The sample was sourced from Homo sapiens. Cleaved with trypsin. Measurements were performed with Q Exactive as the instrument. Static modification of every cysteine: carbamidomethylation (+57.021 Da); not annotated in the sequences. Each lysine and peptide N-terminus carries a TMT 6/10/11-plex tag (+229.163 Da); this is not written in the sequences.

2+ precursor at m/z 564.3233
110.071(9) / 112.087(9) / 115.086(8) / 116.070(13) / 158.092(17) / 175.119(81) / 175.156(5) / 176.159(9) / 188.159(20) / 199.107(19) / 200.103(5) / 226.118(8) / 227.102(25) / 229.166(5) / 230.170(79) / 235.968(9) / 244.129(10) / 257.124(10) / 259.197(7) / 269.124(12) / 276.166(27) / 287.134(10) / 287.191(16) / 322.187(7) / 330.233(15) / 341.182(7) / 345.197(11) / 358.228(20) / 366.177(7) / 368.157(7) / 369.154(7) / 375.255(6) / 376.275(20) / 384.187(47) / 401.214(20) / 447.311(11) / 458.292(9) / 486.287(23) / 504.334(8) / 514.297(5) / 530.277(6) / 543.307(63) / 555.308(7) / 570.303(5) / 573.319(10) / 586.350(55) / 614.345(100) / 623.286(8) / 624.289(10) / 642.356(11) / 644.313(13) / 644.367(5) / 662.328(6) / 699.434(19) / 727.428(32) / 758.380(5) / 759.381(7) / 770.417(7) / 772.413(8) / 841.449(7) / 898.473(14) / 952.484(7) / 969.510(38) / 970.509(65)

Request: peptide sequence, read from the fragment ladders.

Since the precursor at m/z 564.3233 has charge 2+, its neutral mass is 1126.632 Da.

From a start of water plus a proton (19.018), the y ions read from the C-terminal end:
y1 175.119: +156.101 = R
y3 401.214: +226.095 = a gap that fits E + P (order open)
y4 514.297: +113.083 = L/I
y? 642.356: +128.059 = a gap that fits Q, or A + G (order open)
y? 770.417: +128.061 = Q
y? 841.449: +71.032 = A
Beyond the last y ion, up to the whole peptide (MH+): 286.19 = G with the terminal +229.16

b-ion series, N-terminus onward, starting at 1.007 (a proton):
b1 287.191: +286.184 = G with the terminal +229.16
b2 358.228: +71.037 = A
b3 486.287: +128.059 = Q
b4 543.307: +57.020 = G
b5 614.345: +71.038 = A
b6 727.428: +113.083 = L/I
The whole peptide (MH+ - H2O) lies 382.20 above the last b ion, matching a stretch that the mass alone does not identify

Reading, N- to C-terminus: GAQGAL[226.095 Da]R (unresolved stretches are given as masses). Leu and Ile weigh the same, so both are written L.

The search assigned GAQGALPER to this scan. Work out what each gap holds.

226.095: PE, 226.095 by calculation
The whole peptide comes to 1126.630 Da, against 1126.632 measured.

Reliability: very strong
Identified fragments: y1+ = 175.119, y3+ = 401.214, y4+ = 514.297, y6+ = 642.356, y7+ = 770.417, y8+ = 841.449, b1+ = 287.191, b2+ = 358.228, b3+ = 486.287, b4+ = 543.307, b5+ = 614.345, b6+ = 727.428, y1-NH3+ = 158.092, y2-NH3+ = 287.134, y3-NH3+ = 384.187, a1+ = 259.197, a2+ = 330.233, a3+ = 458.292, a5+ = 586.350, a6+ = 699.434, internal-PE-CO = 199.107, internal-AQ = 200.103, internal-PE = 227.102, internal-AQG = 257.124, R-NH3 immonium = 112.087, tag ion = 230.170